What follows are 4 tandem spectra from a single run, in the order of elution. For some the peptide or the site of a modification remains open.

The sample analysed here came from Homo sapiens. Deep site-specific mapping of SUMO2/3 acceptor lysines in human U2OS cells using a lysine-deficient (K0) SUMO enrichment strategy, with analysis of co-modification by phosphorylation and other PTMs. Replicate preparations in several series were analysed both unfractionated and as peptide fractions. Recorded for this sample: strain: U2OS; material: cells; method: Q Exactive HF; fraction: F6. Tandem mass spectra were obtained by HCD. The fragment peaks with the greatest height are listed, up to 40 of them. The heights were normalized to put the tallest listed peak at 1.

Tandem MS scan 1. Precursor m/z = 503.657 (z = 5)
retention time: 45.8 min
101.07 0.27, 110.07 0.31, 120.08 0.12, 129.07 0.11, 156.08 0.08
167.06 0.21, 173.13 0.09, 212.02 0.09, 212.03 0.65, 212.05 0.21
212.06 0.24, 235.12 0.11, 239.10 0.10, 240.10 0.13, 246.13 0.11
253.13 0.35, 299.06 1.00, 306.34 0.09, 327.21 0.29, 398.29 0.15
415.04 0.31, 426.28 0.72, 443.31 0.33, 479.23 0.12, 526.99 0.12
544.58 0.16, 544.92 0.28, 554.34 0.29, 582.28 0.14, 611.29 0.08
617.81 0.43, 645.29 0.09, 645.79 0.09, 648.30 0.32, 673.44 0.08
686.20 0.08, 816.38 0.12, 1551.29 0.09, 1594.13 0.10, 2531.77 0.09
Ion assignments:
ion	m/z
b(4)	426.28
y(2)	253.13
immonium H	110.07
b(3)	327.21
b(5)	554.34
y(13) 3+ 13C	544.92
immonium Q	101.07
y(13) 3+	544.58
a(4)	398.29
y(14) 3+	582.28
y(4)	479.23
y(13) 2+	816.38
y(2)-H2O	235.12
y(10) 2+ 13C	645.79
y(10) 2+	645.29
y(15) 3+	611.29
y(1)	156.08
Peptide call: RLGVQQSLGWVHYMIHEPEPH selected as M+1
Chance of being right: 0.90
Competing matches: nothing close

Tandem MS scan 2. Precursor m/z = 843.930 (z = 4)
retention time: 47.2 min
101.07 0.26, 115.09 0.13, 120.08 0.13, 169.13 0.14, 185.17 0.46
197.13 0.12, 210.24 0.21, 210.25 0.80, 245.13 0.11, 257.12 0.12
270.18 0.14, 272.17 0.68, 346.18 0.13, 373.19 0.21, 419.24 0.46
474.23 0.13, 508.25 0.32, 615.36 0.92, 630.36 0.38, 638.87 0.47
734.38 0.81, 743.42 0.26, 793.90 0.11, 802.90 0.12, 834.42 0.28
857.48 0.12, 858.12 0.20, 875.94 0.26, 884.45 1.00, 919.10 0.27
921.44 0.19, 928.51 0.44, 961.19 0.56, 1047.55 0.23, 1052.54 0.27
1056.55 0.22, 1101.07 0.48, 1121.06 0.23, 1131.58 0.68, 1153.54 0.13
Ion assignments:
ion	m/z
y(16) 2+	884.45
y(5)	615.36
b(11)	1131.58
y(2)	272.17
y(3)	419.24
y(8)	928.51
b(5)	508.25
b(8)	834.42
y(6)	743.42
immonium Q	101.07
y(16)-NH3 2+	875.94
y(20) 2+	1121.06
y(9)	1056.55
b(9)	921.44
internal PV-CO	169.13
immonium F	120.08
internal PFTQ	474.23
internal PFT	346.18
internal QQ	257.12
internal PV	197.13
b(15) 2+	802.90
internal PF	245.13
b(15)-H2O 2+	793.90
Peptide call: SSHPVPTQSPLPFTQPGPAFNQQGQQPVFPR selected as M+1
Chance of being right: 0.90
Competing matches: nothing close

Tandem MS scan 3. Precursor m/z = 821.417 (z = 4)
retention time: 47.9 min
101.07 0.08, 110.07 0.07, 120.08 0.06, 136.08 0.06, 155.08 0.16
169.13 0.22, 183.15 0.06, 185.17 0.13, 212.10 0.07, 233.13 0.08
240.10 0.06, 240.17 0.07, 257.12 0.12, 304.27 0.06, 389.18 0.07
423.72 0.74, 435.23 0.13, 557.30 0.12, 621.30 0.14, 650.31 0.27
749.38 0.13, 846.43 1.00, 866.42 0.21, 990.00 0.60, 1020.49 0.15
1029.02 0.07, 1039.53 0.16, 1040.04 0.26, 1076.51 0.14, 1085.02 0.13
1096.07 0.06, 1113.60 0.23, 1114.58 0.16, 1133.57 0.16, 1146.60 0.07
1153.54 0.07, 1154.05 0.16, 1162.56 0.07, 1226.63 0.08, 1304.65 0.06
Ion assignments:
ion	m/z
y(7)	846.43
y(7) 2+	423.72
y(18) 2+	990.00
y(5)	650.31
y(19) 2+ 13C	1040.04
y(10)	1113.60
internal GP	155.08
b(21)-NH3 2+	1154.05
y(19) 2+	1039.53
b(18)-NH3 2+	1020.49
b(19)-H2O 2+	1076.51
y(6)	749.38
y(10) 2+	557.30
y(22) 2+	1226.63
immonium H	110.07
b(21) 2+	1162.56
y(21) 2+	1146.60
immonium Y	136.08
y(20) 2+	1096.07
b(11)	1304.65
Peptide call: C[Carbamidomethyl]VGRTKEC[Carbamidomethyl]TIVPSNHYGPIPGIPVGTMWR
Chance of being right: 0.90
Competing matches: nothing close

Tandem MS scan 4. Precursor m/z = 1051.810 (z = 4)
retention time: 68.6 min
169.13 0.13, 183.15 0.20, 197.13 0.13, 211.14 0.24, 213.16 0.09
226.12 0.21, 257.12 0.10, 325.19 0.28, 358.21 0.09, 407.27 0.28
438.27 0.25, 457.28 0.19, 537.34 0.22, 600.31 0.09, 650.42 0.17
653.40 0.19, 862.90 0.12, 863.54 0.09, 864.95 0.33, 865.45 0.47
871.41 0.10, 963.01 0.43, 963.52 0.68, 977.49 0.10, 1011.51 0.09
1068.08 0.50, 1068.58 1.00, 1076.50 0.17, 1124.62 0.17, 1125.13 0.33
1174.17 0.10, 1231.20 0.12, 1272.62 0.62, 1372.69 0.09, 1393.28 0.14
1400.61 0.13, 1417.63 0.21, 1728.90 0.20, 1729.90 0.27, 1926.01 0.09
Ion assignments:
ion	m/z
y(18) 2+ 13C	1068.58
y(16) 2+ 13C	963.52
y(10)	1272.62
y(18) 2+	1068.08
y(14) 2+ 13C	865.45
y(16) 2+	963.01
y(14) 2+	864.95
y(19) 2+ 13C	1125.13
internal PIPV	407.27
internal PQV	325.19
y(14) 13C	1729.90
internal PQVI	438.27
internal PQVIV	537.34
y(14)	1728.90
internal PVPIFV	653.40
internal VPIF	457.28
y(19) 2+	1124.62
internal PQVIVL	650.42
y(8)	1076.50
y(20) 2+	1174.17
internal PIF	358.21
Peptide call: MKSKGSQTEEWKPQVIVLPIPVPIFVPVPMHLYC[Carbamidomethyl]QK
Chance of being right: 0.60
Competing matches: nothing close